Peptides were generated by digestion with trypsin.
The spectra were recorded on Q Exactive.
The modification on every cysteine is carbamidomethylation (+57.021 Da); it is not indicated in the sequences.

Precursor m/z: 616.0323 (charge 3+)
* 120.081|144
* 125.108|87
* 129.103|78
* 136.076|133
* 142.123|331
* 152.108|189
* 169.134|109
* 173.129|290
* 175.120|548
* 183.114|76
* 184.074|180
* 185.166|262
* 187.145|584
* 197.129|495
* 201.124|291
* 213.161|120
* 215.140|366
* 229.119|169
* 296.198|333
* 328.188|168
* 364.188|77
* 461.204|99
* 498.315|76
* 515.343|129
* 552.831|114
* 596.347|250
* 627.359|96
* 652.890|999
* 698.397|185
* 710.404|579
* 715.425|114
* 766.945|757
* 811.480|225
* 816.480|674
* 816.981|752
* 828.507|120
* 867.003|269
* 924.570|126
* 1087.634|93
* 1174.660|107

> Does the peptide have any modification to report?
No, none.

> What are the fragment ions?
y1 +R = 175.120, y4 +AIR = 515.343, y6 +AE = 715.425, y7 +L = 828.507, y9^2 +YL = 552.831, y10^2 +S = 596.347, y11^2 +L = 652.890, y12^2 +D = 710.404, y13^2 +L = 766.945, y14^2 +V = 816.480, y15^2 +T = 867.003, b2 +LT = 215.140, y4-NH3 = 498.315, y5-NH3 = 627.359, y6-NH3 = 698.397, y7-NH3 = 811.480, y8-NH3 = 924.570, y9-NH3 = 1087.634, y10-NH3 = 1174.660, b2-H2O = 197.129, b3-H2O = 296.198, a2 = 187.145, int(TV-CO) = 173.129, int(TV-H2O) = 183.114, int(VL-CO) = 185.166, int(TV) = 201.124, int(VL) = 213.161, int(LD) = 229.119, int(VLD) = 328.188, int(LSY) = 364.188, immonium Y = 136.076, y14^2 isotope = 816.981

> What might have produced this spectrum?
LTVLDLSYLLAEAIRR (almost certain, 99%)